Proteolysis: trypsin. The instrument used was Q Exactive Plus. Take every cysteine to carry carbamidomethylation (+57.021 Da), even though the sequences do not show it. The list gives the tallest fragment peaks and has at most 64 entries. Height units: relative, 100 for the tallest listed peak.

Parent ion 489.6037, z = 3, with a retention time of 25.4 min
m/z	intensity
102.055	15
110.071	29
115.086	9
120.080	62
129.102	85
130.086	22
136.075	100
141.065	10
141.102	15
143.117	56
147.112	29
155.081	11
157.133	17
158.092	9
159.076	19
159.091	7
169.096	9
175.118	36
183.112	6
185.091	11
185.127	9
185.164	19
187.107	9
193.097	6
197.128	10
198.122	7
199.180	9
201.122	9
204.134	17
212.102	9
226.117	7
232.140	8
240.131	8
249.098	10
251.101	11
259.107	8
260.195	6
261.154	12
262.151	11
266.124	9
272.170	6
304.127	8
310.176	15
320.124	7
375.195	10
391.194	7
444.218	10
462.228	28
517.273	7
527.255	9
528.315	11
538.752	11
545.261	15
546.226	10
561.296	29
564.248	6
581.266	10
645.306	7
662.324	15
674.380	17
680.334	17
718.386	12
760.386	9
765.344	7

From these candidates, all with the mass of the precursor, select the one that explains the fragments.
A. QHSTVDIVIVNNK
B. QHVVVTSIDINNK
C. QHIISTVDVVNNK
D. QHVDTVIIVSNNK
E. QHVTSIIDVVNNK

Final answer: D, QHVDTVIIVSNNK. Matched b and y ions: 5 for A, 4 for B, 4 for C, 9 for D and 4 for E.

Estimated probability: 99%
Interpreted peaks: imm. H (110.071), y1-18 (129.102), y1-17 (130.086), y1 (147.112), b2-17 (249.098), y2 (261.154), b2 (266.124), y3 (375.195), y4-18 (444.218), y4 (462.228), y5 (561.296), b5 (581.266), b6-18 (662.324), y6 (674.380), b6 (680.334)